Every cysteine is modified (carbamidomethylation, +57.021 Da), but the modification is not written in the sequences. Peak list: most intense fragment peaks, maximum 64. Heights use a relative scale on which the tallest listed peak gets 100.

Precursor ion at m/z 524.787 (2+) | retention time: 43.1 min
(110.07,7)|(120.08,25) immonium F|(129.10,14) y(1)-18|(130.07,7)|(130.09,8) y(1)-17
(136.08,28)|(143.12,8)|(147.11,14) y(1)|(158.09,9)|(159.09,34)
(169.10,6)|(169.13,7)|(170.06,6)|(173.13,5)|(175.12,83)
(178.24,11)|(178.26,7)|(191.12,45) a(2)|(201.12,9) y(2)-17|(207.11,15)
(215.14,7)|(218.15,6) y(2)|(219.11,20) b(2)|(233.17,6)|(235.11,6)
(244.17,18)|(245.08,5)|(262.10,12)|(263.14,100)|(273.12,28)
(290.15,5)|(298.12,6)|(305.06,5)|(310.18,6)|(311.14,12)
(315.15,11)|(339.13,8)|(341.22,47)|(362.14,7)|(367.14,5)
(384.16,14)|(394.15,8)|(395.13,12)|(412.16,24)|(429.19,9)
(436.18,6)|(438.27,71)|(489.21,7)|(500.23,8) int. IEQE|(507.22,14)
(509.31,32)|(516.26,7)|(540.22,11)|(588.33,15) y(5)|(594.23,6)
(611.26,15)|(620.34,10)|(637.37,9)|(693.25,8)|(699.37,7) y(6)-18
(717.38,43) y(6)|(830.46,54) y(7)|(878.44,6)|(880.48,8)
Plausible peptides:
* AFIEQEIAK, probability 99%
Modifications: none; Elemental formula: C48H77N11O15; Matched intensity: 25%; Backbone bonds with an ion: 5 of 8; From protein: Glycine cleavage system H protein (gcvH, Q2RLC0); Protein positions: 127-135; Species: Moorella thermoacetica; Neutral mass: 1047.559 Da

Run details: The origin of the sample is Moorella thermoacetica ATCC 39073. enzyme=trypsin. Mass spectrometer: Orbitrap Fusion Lumos. Fragmentation method: HCD.